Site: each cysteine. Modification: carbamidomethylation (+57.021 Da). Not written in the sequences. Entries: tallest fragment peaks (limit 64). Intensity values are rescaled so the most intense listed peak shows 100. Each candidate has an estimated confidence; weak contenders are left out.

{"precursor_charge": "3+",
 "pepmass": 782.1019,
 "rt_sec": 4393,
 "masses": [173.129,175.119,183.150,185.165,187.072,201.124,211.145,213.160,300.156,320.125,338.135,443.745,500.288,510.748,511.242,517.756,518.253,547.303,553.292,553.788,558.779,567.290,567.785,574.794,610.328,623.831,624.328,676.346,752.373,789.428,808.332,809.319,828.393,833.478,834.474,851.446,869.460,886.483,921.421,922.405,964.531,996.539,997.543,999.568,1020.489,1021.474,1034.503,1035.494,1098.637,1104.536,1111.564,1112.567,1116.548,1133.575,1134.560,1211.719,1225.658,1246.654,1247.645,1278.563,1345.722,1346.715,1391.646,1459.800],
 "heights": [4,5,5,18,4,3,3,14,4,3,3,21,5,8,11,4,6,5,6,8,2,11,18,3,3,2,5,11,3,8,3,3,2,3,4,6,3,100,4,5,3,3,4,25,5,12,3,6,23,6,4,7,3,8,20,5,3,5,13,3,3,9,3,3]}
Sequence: VIVNDHNNNLLVLPLEQMLR (very high)
Calculated mass: 2343.2733 Da | Explained intensity: 58% | Organism: Photorhabdus laumondii | Observed mass: 2343.284 Da
Fragment assignments: 175.12 y1, 183.15 int(LP-CO), 185.17 a2, 211.15 int(LP), 213.16 b2, 443.75 y7^2+, 500.29 y8^2+, 510.75 b9^2+, 547.30 y4, 558.78 b10-NH3^2+, 567.29 b10^2+, 623.83 b11^2+, 676.35 y5, 789.43 y6, 869.46 y7-NH3, 886.48 y7, 999.57 y8, 1020.49 b9, 1098.64 y9, 1116.55 b10-NH3, 1133.58 b10, 1211.72 y10, 1246.65 b11, 1345.72 b12

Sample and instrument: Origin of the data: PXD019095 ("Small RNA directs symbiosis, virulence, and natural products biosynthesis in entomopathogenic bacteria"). Material from Photorhabdus laumondii was analysed. Proteolysis was carried out with trypsin. Instrument used: Q Exactive.